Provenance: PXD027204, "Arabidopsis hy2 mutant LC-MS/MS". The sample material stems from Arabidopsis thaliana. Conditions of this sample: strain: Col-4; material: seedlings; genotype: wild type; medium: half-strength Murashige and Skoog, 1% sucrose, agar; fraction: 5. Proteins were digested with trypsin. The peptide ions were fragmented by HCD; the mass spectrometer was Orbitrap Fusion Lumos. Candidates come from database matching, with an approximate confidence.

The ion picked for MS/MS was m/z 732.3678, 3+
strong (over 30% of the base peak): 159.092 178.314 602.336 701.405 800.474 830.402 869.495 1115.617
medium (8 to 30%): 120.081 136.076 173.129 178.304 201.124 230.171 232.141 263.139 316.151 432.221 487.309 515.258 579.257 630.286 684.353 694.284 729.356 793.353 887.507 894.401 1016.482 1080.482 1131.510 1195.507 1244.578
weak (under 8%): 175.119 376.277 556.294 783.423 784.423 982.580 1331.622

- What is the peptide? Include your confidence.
  (+229.16)-TGVDVVSLDWTVDM(+15.99)AEGR
Match confidence: 0.99

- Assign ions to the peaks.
  - imm(W), 159.092
- int(SL-CO), 173.129
- y1, 175.119
- int(SL), 201.124
- cleaved tag, 230.171
- y2, 232.141
- int(SLD), 316.151
- y4, 432.221
- b3, 487.309
- y5-CH4SO, 515.258
- y5, 579.257
- b4, 602.336
- y6-CH4SO, 630.286
- y6, 694.284
- b5, 701.405
- y7-CH4SO, 729.356
- y7, 793.353
- b6, 800.474
- y8-CH4SO, 830.402
- b7-H2O, 869.495
- b7, 887.507
- y8, 894.401
- b8-H2O, 982.580
- y9-CH4SO, 1016.482
- y9, 1080.482
- b9, 1115.617
- y10-CH4SO, 1131.510
- y10, 1195.507
- y12-CH4SO, 1331.622